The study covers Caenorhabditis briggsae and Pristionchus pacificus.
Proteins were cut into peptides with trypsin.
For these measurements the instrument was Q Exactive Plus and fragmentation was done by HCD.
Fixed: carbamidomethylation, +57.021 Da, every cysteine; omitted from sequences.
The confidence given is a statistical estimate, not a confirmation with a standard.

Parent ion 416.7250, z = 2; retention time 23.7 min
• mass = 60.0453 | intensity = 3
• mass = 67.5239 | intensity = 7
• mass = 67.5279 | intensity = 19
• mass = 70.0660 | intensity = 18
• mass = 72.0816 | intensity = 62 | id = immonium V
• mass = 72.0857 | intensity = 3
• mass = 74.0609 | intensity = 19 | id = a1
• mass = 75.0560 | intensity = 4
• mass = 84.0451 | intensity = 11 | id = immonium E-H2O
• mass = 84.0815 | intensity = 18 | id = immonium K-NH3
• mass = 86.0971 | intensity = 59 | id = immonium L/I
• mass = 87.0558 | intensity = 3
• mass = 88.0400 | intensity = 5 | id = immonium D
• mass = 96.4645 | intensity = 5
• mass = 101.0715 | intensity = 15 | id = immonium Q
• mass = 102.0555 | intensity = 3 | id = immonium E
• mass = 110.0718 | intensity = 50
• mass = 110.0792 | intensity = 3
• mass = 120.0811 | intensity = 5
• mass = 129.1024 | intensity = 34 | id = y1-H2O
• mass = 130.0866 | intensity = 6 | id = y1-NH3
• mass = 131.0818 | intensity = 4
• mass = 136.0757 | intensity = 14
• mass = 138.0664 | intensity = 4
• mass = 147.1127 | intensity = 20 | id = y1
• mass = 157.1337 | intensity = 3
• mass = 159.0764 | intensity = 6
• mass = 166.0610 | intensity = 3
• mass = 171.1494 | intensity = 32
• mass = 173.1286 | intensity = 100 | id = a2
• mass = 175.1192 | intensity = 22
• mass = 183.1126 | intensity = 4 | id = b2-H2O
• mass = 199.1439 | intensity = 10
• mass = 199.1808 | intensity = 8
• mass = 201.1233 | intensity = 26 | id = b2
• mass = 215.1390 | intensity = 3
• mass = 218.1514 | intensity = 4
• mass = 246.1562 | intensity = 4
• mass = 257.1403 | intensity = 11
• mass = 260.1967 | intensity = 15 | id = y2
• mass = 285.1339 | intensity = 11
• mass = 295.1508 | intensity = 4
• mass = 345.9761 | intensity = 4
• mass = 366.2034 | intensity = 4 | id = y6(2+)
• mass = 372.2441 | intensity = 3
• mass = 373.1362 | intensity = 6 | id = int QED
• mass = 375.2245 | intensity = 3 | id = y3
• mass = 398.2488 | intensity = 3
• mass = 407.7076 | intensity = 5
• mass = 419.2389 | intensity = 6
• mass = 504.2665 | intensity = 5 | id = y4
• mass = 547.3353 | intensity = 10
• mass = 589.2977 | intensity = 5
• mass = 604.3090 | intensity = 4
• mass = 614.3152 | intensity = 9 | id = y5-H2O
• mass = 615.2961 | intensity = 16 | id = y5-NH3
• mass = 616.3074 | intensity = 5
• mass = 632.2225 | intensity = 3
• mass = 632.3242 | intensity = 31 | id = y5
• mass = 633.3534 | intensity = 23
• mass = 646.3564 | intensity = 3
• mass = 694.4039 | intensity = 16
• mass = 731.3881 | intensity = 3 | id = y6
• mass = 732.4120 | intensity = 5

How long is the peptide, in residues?
A total of 7 residues.

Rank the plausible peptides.
#1 TVQEDIK | secure, 99%

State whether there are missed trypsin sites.
No, none.